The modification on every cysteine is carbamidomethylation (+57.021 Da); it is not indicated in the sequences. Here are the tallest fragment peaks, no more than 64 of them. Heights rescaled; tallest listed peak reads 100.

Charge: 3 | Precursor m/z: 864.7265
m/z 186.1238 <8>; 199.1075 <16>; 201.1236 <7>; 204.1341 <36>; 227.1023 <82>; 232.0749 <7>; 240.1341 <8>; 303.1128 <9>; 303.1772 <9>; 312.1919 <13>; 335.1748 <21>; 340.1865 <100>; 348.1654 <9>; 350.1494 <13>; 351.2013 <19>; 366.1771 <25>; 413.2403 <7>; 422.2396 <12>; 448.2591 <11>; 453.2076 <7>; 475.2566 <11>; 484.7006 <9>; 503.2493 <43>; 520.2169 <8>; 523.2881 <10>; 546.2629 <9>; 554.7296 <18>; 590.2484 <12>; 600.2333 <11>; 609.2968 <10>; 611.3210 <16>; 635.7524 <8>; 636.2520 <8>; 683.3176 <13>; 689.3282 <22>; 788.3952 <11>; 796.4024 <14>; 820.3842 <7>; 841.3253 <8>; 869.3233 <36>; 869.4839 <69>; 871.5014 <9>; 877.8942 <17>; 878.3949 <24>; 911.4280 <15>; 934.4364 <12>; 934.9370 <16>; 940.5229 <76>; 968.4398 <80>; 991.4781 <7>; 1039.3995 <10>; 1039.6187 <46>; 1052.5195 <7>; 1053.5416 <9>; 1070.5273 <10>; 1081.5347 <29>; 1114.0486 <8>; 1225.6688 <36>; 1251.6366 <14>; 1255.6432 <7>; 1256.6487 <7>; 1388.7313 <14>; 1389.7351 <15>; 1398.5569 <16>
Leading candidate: DEDHTDGVVACAAGLIGDLCTAFGK (confidence 99%)
Theoretical neutral mass: 2591.1632 Da
Precursor mass error: -2.1 ppm
Explained intensity: 29%
Precursor neutral mass: 2591.158 Da
Ion assignments:
204.1341  y2
351.2013  y3
422.2396  y4
523.2881  y5
683.3176  y6
796.4024  y7
911.4280  y8
968.4398  y9
1081.5347  y10
1251.6366  y12
869.3233  b8
484.7006  b9++
520.2169  b10++
600.2333  b11++
635.7524  b12++
1398.5569  b14
186.1238  y2-H2O
841.3253  a8
303.1128  int(ACA)
636.2520  b12++ isotope

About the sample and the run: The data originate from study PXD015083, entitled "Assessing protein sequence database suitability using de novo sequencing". Conditions of this sample: organism: Leucoraja erinacea (little skate); material: ampullae of Lorenzini hydrogel; extract: tryptic digest, MCX solid phase extraction. Protease used: trypsin. MS2 fragmentation method: HCD.